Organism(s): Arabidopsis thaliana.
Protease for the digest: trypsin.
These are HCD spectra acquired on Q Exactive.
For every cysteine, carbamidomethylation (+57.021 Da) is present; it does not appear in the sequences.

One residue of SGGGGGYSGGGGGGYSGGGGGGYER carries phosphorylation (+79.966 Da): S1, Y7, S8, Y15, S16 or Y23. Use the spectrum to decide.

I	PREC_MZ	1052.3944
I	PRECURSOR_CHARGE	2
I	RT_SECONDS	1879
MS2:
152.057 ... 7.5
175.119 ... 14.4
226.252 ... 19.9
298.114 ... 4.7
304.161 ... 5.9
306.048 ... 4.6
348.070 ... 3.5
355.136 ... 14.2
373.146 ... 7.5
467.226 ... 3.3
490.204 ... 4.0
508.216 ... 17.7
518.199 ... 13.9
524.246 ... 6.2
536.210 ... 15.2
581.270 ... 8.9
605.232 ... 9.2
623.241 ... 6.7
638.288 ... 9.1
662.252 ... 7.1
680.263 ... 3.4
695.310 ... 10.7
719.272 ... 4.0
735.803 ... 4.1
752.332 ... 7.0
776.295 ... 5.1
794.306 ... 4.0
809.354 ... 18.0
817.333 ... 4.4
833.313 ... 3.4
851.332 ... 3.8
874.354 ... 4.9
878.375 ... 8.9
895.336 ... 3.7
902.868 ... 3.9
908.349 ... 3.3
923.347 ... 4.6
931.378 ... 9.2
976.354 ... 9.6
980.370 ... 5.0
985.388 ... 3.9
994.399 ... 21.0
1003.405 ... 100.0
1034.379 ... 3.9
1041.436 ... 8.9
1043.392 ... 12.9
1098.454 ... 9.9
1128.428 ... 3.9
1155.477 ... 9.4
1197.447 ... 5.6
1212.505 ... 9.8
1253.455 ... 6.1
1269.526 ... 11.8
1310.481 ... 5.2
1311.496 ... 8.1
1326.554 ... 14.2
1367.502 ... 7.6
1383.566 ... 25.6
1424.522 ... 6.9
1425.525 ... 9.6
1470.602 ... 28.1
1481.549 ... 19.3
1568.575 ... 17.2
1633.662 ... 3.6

Placement on S16 fits y10 at 976.354 and b15 at 1128.428; placement on Y15 does not. Supporting ion data: y6 at 638.288, y7 at 695.310 and y9 at 809.354. Fit: S16, not Y23. Checked against y10 at 976.354, y15 at 1367.502 and y17 at 1481.549: S16 fits, no fit for S8. SGGGGGYSGGGGGGYS(+79.97)GGGGGGYER, modified at S16.

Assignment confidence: 99%
Peaks accounted for: 175.119 [y1], 298.114 [b5-18], 304.161 [y2], 355.136 [b6-18], 373.146 [b6], 467.226 [y3], 508.216 [a7], 518.199 [b7-18], 524.246 [y4], 536.210 [b7], 581.270 [y5], 605.232 [b8-18], 623.241 [b8], 638.288 [y6], 662.252 [b9-18], 680.263 [b9], 695.310 [y7], 719.272 [b10-18], 735.803 [y18-98^2+], 752.332 [y8], 776.295 [b11-18], 794.306 [b11], 809.354 [y9], 817.333 [y19-98^2+], 833.313 [b12-18], 851.332 [b12], 874.354 [y21-98^2+], 878.375 [y10-98], 902.868 [y22-98^2+], 908.349 [b13], 923.347 [y21^2+], 931.378 [y23-98^2+], 976.354 [y10], 980.370 [y23^2+], 1003.405 [parent-98^2+], 1041.436 [y11-98], 1043.392 [parent-18^2+], 1098.454 [y12-98], 1128.428 [b15], 1155.477 [y13-98], 1197.447 [b16-98], 1212.505 [y14-98], 1253.455 [y13], 1269.526 [y15-98], 1310.481 [y14], 1311.496 [b18-98], 1326.554 [y16-98], 1367.502 [y15], 1383.566 [y17-98], 1424.522 [y16], 1425.525 [y16 M+1], 1470.602 [y18-98], 1481.549 [y17], 1568.575 [y18], 1633.662 [y19-98]